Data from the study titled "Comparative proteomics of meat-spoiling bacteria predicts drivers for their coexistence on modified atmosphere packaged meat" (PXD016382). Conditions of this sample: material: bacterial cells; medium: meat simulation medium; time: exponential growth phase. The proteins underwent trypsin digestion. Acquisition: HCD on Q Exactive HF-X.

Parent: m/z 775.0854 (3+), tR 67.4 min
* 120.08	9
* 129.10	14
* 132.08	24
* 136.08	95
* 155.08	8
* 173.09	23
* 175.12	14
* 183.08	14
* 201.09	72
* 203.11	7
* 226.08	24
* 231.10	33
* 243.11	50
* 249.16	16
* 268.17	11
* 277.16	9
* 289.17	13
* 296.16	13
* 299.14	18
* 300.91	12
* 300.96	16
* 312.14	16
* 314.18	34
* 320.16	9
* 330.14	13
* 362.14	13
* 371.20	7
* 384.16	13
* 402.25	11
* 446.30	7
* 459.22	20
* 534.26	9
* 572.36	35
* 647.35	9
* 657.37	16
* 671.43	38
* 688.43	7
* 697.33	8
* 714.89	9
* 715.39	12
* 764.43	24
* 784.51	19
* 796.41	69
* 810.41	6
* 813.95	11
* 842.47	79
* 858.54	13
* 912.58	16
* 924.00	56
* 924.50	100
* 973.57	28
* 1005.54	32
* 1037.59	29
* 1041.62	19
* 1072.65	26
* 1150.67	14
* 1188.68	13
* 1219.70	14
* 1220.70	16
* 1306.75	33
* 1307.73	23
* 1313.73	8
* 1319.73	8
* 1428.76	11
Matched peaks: 120.08 [immonium F]; 136.08 [immonium Y]; 173.09 [a2]; 175.12 [y1]; 183.08 [b2-H2O]; 201.09 [b2]; 249.16 [internal IY-CO]; 277.16 [internal IY]; 296.16 [b3-H2O]; 314.18 [b3]; 320.16 [internal YGV]; 371.20 [internal GVVD]; 384.16 [internal YYG]; 657.37 [y10++]; 697.33 [b6]; 714.89 [y11++]; 715.39 [y11++ 13C]; 764.43 [y12++]; 796.41 [y6]; 813.95 [y13++]; 842.47 [y14++]; 924.00 [y15++]; 924.50 [y7]; 1005.54 [y16++]; 1037.59 [y8]; 1150.67 [y9]; 1313.73 [y10]; 1428.76 [y11]
Proposed peptide: EAIYYGVVDYLIKPFTFER
Chance of being right: 99%
Chemical formula: C113H163N23O30; Precursor error: +17.5 ppm; Observed mass: 2322.234 Da; Stretches of unproven order: E1-A2, P14-E18
Probable second peptide in the scan: TEMFEQIVGLLGGR (2+, m/z 775.42): 231.10 [b2]; 289.17 [y3]; 362.14 [b3]; 402.25 [y4]; 572.36 [y6]; 671.43 [y7]; 784.51 [y8]; 912.58 [y9]; 1041.62 [y10]; 1188.68 [y11]; 1319.73 [y12]